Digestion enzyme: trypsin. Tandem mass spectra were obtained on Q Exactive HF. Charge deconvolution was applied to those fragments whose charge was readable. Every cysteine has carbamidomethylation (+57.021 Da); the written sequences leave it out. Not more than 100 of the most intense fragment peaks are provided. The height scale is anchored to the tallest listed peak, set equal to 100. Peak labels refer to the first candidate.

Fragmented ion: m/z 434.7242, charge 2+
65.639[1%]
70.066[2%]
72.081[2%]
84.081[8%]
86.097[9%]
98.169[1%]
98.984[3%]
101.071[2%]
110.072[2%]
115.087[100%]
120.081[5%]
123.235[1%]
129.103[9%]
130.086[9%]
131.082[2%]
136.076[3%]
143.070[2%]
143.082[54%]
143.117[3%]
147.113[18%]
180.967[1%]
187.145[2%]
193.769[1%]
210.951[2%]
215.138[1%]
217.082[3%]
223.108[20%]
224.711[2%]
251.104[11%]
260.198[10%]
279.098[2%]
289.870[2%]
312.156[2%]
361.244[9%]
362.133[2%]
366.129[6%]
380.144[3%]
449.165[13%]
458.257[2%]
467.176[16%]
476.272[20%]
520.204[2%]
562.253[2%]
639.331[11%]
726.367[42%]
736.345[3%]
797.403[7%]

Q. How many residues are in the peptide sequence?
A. Residues: 8.

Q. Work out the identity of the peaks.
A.
147.113: y1+
260.198: y2+
361.244: y3+
476.272: y4+
639.331: y5+
726.367: y6+
797.403: y7+
143.082: b2+
129.103: y1-H2O+
130.086: y1-NH3+
458.257: y4-H2O+
115.087: a2+
187.145: int. TI-CO
215.138: int. TI
217.082: int. DT
223.108: int. SY-CO
251.104: int. SY
279.098: int. YD
362.133: int. YDT-H2O
366.129: int. SYD
380.144: int. YDT
467.176: int. SYDT
84.081: immonium K-NH3
86.097: immonium L/I
136.076: immonium Y

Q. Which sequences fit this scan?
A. AASYDTIK (prob. 99%)

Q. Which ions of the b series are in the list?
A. b2.